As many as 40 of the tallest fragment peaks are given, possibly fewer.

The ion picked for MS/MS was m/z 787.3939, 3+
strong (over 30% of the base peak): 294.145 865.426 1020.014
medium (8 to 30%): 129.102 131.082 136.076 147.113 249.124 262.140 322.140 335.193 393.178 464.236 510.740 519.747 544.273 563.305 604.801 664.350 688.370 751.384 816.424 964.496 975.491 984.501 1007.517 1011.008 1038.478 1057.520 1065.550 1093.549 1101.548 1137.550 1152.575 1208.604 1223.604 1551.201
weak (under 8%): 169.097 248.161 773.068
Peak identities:
147.113,y_1 +K
248.161,y_2 +T
335.193,y_3 +S
464.236,y_4 +E
563.305,y_5 +V
664.350,y_6 +T
751.384,y_7 +S
865.426,y_8 +N
964.496,y_9 +V
1065.550,y_10 +T
1152.575,y_11 +S
1223.604,y_12 +A
984.501,y_19++
1020.014,y_20++ +A
1101.548,y_21++ +Y
322.140,b_2 +[Carbamidomethyl]-TY
393.178,b_3 +A
1038.478,b_9
519.747,b_9++
1137.550,b_10 +V
1208.604,b_11 +A
604.801,b_11++
129.102,y_1-H2O
975.491,y_19-H2O++
1011.008,y_20-H2O++
510.740,b_9-H2O++
131.082,a_1
294.145,a_2
136.076,immonium Y
Leading candidate: [Carbamidomethyl]-TYATTARDTVASTVNSTVESTK
How sure: 0.75
Not ruled out: nothing close
Measured neutral mass: 2359.160 Da

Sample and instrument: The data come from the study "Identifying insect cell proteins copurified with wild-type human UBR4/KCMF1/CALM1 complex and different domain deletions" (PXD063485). This one is from Trichoplusia ni. Sample details: strain: High Five cells; material: purified recombinant human UBR4/KCMF1/CALM1 complex with copurified insect proteins; extract: HisTrap affinity and size-exclusion purification. Protein digestion was performed with trypsin. Recorded with HCD fragmentation (instrument: Orbitrap Exploris 480).